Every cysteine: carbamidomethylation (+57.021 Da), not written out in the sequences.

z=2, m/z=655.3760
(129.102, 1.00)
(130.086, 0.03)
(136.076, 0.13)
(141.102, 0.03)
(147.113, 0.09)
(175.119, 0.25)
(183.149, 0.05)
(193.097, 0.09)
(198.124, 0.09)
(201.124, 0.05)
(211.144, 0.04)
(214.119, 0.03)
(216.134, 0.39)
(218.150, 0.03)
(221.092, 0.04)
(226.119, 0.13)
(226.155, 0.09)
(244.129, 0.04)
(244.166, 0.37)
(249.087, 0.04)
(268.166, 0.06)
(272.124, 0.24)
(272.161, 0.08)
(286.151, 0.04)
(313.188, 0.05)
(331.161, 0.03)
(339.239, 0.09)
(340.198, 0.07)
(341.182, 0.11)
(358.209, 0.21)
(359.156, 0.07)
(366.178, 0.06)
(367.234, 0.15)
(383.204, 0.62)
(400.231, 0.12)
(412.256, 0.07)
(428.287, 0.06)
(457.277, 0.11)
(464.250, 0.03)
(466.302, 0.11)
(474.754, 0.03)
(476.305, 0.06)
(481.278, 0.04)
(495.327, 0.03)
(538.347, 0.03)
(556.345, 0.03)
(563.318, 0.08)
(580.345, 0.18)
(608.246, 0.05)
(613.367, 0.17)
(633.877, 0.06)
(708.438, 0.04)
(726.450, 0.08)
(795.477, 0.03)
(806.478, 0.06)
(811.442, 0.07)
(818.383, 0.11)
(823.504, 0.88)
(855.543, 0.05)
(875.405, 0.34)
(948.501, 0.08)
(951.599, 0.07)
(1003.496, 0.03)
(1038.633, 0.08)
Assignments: 129.102 (y1-H2O), 130.086 (y1-NH3), 147.113 (y1), 226.155 (y2-H2O), 244.129 (a2), 244.166 (y2), 268.166 (int(PIG)), 272.124 (b2), 313.188 (int(SKP)), 331.161 (a3), 339.239 (int(KPI)), 340.198 (y3-H2O), 341.182 (y3-NH3), 358.209 (y3), 359.156 (b3), 367.234 (int(PIGV)), 412.256 (y8^2), 457.277 (y4), 466.302 (int(PIGVV)), 476.305 (y9^2), 556.345 (y5), 580.345 (int(PIGVVN)), 613.367 (y6), 726.450 (y7), 806.478 (y8-NH3), 823.504 (y8), 951.599 (y9), 1038.633 (y10)
What it could be:
1. (+43.01)-DLSKPIGVVNPK, probability 0.99
Elemental formula: C58H100N16O18
Calculated monoisotopic mass: 1308.7402 Da
Precursor error: -2.1 ppm
Share of listed intensity explained: 57%
Backbone bonds with an ion: 10 of 11
From protein: Neurobeachin-like protein 2 (NBEAL2, Q6ZNJ1)
Position in protein: 2121-2132
Measured neutral mass: 1308.737 Da
Order not fixed by the main ion series: D1-L2

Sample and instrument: Sample organism: Homo sapiens. Conditions of this sample: clinical group: histologically normal; time: adult; material: natural killer cells; extract: basic reversed-phase peptide fractionation; method: basic reversed-phase fractionation, LTQ Orbitrap Elite; fraction: 13. Enzyme used for proteolysis: trypsin. How were the ions fragmented? By HCD.